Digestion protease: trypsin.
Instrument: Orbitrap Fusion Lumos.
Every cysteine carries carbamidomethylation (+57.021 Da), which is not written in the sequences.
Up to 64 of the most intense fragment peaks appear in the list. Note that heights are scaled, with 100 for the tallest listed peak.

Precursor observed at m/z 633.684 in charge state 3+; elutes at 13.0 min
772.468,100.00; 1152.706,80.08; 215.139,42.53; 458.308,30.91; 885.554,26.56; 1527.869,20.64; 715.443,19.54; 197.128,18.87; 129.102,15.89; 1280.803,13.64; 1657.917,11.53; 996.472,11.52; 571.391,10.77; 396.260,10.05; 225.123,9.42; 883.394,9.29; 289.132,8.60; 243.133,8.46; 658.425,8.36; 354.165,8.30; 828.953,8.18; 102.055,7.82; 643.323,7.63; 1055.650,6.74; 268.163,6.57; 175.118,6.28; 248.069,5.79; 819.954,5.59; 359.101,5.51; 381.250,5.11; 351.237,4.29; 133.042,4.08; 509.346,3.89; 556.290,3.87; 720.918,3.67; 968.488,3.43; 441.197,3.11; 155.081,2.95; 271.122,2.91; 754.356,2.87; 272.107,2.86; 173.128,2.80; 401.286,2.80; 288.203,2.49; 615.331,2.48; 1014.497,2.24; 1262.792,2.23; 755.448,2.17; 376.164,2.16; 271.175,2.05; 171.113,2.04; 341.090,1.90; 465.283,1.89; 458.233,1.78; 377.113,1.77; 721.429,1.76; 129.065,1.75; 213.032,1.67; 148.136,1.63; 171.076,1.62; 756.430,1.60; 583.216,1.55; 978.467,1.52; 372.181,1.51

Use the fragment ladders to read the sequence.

From precursor m/z 633.684 and charge 3+, the neutral mass comes to 1898.030 Da.

y ladder (C-terminus first), start = water + proton (19.018):
y1 175.118: +156.100 = R
y2 288.203: +113.085 = L/I
y3 401.286: +113.083 = L/I
y4 458.308: +57.022 = G
y5 571.391: +113.083 = L/I
y6 658.425: +87.034 = S
y7 715.443: +57.018 = G
y8 772.468: +57.025 = G
y9 885.554: +113.086 = L/I
y11 1055.650: +170.096 = possibly A + V, or G + L/I (order not shown)
y12 1152.706: +97.056 = P
y13 1280.803: +128.097 = K
y15 1527.869: +247.066 = possibly C(+57.02) + S (order not shown)
Whole peptide (MH+) minus the last y ion: 371.17 = an unread stretch

b ladder from the N-terminus, baseline proton = 1.007:
b2 243.133: +242.126 = possibly E + L/I, or K + N (order not shown)
b3 372.181: +129.048 = E
b? 1014.497: +642.316 = an unread stretch

Together the steps give [gap 242.126]E[gap 247.066]KP[gap 170.096]LGGSLGLLR, with each open stretch written as its mass. Read L as L or I.

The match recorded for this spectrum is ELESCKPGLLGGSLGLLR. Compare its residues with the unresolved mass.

242.126: EL, 242.127 by calculation
247.066: SC[Carbamidomethyl], 247.063 by calculation
170.096: GL, 170.106 by calculation
The peptide's calculated mass is 1898.030 Da.

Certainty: 0.99
Peak identities: 102.055 [a1] | 133.042 [Imm-C(cam)] | 155.081 [internal-PG] | 171.113 [internal-GL] | 175.118 [y1] | 215.139 [a2] | 225.123 [b2-H2O] | 243.133 [b2] | 248.069 [internal-SC] | 268.163 [internal-PGL] | 271.175 [y2-NH3] | 288.203 [y2] | 289.132 [internal-CK] | 354.165 [b3-H2O] | 359.101 [internal-ESC-H2O] | 372.181 [b3] | 376.164 [internal-SCK] | 377.113 [internal-ESC] | 381.250 [internal-PGLL] | 396.260 [internal-KPGL] | 401.286 [y3] | 441.197 [b4-H2O] | 458.308 [y4] | 571.391 [y5] | 658.425 [y6] | 715.443 [y7] | 720.918 [y14^2] | 755.448 [y8-NH3] | 772.468 [y8] | 819.954 [y16-H2O^2] | 828.953 [y16^2] | 883.394 [b8-H2O] | 885.554 [y9] | 996.472 [b9-H2O] | 1014.497 [b9] | 1055.650 [y11] | 1152.706 [y12] | 1262.792 [y13-H2O] | 1280.803 [y13] | 1527.869 [y15]